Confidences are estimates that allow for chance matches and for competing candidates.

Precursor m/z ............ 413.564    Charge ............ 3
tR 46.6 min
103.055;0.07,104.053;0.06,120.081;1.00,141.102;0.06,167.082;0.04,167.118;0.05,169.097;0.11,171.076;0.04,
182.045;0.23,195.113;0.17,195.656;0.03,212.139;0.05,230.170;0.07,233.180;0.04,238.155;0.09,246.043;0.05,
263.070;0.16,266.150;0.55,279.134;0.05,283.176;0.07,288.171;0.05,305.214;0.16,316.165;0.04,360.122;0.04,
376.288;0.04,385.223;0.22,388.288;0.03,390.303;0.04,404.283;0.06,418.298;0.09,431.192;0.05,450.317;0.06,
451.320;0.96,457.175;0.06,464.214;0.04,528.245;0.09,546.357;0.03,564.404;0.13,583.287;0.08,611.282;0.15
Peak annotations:
imm(M): 104.053
imm(F): 120.081
internal PA-CO: 141.102
internal PP-CO: 167.118
internal PA: 169.097
internal PP: 195.113
b2: 263.070
internal PPA: 266.150
intact tag: 305.214
internal PAF: 316.165
b3: 360.122
y1: 451.320
b4: 457.175
b5-CH4SO: 464.214
y2: 564.404
b6-CH4SO: 611.282
Hits: {"DM[+15.9949]PPAFIK[+304.2071]": "very strong, 99%"}
Modified residues: oxidation on M2 and a TMTpro tag on K8 | Calculated monoisotopic mass: 1237.6701 Da | Intensity explained: 69% | Bond coverage: 5 of 7 | Measured neutral mass: 1237.670 Da

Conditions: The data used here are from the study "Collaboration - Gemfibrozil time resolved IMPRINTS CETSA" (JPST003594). Material from Homo sapiens was analysed. Recorded for this sample: strain: PC3; fraction: 8. Enzyme: trypsin. Fragment spectra were generated by HCD and measured on Q Exactive.